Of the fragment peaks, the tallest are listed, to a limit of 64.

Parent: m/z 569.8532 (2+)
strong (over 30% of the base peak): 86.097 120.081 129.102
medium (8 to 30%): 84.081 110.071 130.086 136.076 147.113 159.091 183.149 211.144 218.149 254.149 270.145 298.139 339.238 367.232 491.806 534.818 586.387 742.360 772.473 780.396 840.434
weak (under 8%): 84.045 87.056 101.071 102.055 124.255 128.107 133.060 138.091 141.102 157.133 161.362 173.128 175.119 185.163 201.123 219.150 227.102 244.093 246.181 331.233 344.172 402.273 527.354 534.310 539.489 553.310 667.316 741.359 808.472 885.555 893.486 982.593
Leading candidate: [Formyl]-KPLWLAAIAK
Chance of being right: 55%
Also possible: K[Formyl]PLWLAAIAK (35%)
Positional isomers that this scan does not fully resolve.
Annotated peaks for the leading candidate: 147.113 (y1); 218.149 (y2); 331.233 (y3); 402.273 (y4); 586.387 (y6); 772.473 (y7); 885.555 (y8); 982.593 (y9); 491.806 (y9++); 254.149 (b2); 367.232 (b3); 553.310 (b4); 808.472 (b7); 130.086 (y1-NH3); 201.123 (y2-NH3); 129.102 (a1); 339.238 (a3); 183.149 (internal PL-CO); 211.144 (internal PL); 84.081 (K-NH3 immonium); 86.097 (L/I immonium); 159.091 (W immonium)

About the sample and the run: Biological source: Flavobacterium johnsoniae. Sample conditions: strain: CJ1827 (streptomycin-resistant derivative of ATCC 17061); material: cell lysate; medium: Casitone Yeast Extract (CYE); extract: anti-GFP co-immunoprecipitation after DSSO cross-linking. The enzyme used for digestion was trypsin. The peptides were measured on Q Exactive Plus. Processing: isotope clusters collapsed and converted to charge 1; other peaks left as measured.